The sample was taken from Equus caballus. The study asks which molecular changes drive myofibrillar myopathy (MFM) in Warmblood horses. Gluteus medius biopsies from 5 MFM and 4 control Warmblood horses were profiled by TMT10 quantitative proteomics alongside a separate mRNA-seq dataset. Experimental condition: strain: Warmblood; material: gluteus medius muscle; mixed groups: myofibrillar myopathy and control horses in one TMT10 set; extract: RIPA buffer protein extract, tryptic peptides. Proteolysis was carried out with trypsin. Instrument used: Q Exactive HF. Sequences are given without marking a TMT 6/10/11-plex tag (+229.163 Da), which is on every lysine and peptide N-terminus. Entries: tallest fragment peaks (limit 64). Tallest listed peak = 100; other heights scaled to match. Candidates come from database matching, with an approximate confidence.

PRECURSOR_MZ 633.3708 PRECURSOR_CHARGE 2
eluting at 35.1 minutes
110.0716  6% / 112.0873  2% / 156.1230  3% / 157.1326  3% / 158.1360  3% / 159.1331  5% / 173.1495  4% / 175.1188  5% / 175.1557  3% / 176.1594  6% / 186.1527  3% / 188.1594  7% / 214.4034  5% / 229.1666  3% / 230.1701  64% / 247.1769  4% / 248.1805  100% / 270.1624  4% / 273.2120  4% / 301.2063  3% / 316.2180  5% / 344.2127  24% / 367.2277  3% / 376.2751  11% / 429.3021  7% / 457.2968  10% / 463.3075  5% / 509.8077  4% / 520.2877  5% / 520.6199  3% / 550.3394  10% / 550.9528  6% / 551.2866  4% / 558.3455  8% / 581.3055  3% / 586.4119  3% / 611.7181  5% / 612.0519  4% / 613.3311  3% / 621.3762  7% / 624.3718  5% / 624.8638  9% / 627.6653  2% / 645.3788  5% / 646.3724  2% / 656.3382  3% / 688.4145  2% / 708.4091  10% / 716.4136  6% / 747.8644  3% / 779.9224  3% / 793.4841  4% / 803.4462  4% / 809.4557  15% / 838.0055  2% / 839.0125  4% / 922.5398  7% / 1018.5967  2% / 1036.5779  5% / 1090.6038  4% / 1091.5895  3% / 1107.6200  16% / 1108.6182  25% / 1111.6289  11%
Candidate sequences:
1. NLTSASSK 99%
Mods: only the fixed ones
Calculated mass: 1264.7393 Da
Matched intensity: 41%
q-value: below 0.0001
Observed mass: 1264.727 Da
Peaks accounted for:
ion	m/z
whole tag	230.1701
b1	344.2127
y6	809.4557
y1	376.2751
b2	457.2968
y5	708.4091
y3	550.3394
parent-NH3++	624.8638
b3	558.3455
a2	429.3021
y7	922.5398
y4	621.3762
b5	716.4136
y2	463.3075
a1	316.2180
b4	645.3788
parent-H2O++	624.3718
b6	803.4462
a5	688.4145